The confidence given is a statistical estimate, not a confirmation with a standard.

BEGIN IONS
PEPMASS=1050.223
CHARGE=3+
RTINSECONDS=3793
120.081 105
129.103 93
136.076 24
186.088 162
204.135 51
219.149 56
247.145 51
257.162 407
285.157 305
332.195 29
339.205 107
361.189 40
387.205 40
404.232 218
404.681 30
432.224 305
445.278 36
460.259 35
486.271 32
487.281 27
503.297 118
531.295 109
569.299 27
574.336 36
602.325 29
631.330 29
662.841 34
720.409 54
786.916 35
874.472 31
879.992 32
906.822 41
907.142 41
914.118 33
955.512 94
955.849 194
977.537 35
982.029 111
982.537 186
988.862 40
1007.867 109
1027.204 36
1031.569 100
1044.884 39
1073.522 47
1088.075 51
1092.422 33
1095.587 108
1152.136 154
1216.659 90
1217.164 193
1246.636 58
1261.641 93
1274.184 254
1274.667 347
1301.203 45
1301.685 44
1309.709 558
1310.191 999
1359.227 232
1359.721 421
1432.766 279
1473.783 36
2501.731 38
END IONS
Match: AGGVFVADEIQVGFGRVGKHFWAFQLQGK
Confidence in the match: 99%
Monoisotopic mass: 3147.6407 Da; Share of listed intensity explained: 66%; Bond coverage: 17 of 28
Matched peaks:
120.08  immonium F
129.10  y1-18
186.09  b3
204.14  y2
219.15  internal VF-28
247.15  internal VF
257.16  a4
285.16  b4
332.20  y3
361.19  internal GGVF
404.23  a5
432.22  b5
445.28  y4
460.26  internal AFQL
503.30  a6
531.30  b6
574.34  a7
602.33  b7
631.33  y10^2+
720.41  y6
879.99  y15^2+
977.54  y8
982.03  y17^2+
982.54  y17^2+ iso1
1031.57  y18^2+
1095.59  y19^2+
1152.14  y20^2+
1216.66  y21^2+
1217.16  y21^2+ iso1
1261.64  y10
1274.18  y22^2+
1309.71  y23^2+
1359.23  y24^2+
1359.72  y24^2+ iso1
1432.77  y25^2+
1473.78  y26-17^2+

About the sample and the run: This one is from Homo sapiens. Cleavage enzyme: trypsin. The fragments were produced by HCD.